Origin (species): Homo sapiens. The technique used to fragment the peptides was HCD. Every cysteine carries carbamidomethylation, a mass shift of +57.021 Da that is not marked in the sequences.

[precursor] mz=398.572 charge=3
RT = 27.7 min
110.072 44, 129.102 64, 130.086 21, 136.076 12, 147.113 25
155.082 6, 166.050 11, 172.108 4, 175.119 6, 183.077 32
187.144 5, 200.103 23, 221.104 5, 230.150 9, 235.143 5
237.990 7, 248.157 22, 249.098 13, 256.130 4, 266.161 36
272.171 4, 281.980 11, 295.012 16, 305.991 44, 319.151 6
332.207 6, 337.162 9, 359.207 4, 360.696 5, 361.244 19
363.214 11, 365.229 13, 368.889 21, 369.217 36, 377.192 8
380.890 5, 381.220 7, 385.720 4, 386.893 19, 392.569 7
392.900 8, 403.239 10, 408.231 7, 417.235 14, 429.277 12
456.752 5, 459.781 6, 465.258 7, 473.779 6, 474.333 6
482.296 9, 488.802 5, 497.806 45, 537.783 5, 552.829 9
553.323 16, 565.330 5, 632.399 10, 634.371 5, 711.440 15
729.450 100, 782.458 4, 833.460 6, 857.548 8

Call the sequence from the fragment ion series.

The precursor's neutral mass is 1192.694 Da, given m/z 398.572 and charge 3+.

Start at 19.018 (water plus a proton) and follow the y series from the C-terminus:
y1 147.113: +128.095 = K
y2 248.157: +101.044 = T
y3 361.244: +113.087 = L/I
y4 474.333: +113.089 = L/I
y6 632.399: +158.066 = a gap that may be A + S, or G + T (this step gives no order)
y7 729.450: +97.051 = P
y8 857.548: +128.098 = K
What remains between the final y ion and the whole peptide (MH+)? 336.15 = a stretch of undetermined residues

b series, read from the N-terminus, beginning at a proton (1.007):
b2 200.103: +199.096 = a gap that may be A + Q (this step gives no order)
b3 337.162: +137.059 = H
b4 465.258: +128.096 = K
b? 833.460: +368.202 = a stretch of undetermined residues
Between the last b ion and the whole peptide (MH+ - H2O): 342.23 = a stretch of undetermined residues

Reading, N- to C-terminus: <gap 199.096>HKP<gap 158.066>LLTK (unresolved stretches are given as masses). L = Leu or Ile.

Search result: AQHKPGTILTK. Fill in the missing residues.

AQ accounts for the 199.096 gap (calc. 199.096).
GT accounts for the 158.066 gap (calc. 158.069).
The peptide's calculated mass is 1192.693 Da.

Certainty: 99%
Fragment ions: 147.113 is y1 +K, 248.157 is y2 +T, 361.244 is y3 +L, 474.333 is y4 +I, 632.399 is y6 +GT, 729.450 is y7 +P, 365.229 is y7++, 857.548 is y8 +K, 429.277 is y8++, 497.806 is y9++ +H, 332.207 is y9+++, 200.103 is b2 +AQ, 337.162 is b3 +H, 465.258 is b4 +K, 360.696 is b7++ +PGT, 833.460 is b8 +I, 417.235 is b8++, 473.779 is b9++ +L, 129.102 is y1-H2O, 130.086 is y1-NH3, 230.150 is y2-H2O, 711.440 is y7-H2O, 488.802 is y9-H2O++, 552.829 is y10-H2O++, 553.323 is y10-NH3++, 183.077 is b2-NH3, 319.151 is b3-H2O, 408.231 is b8-H2O++, 172.108 is a2, 392.569 is precursor-H2O+++, 392.900 is precursor-NH3+++, 155.082 is internal PG, 256.130 is internal PGT, 266.161 is internal HK, 363.214 is internal HKP, 482.296 is internal PGTIL, 110.072 is immonium H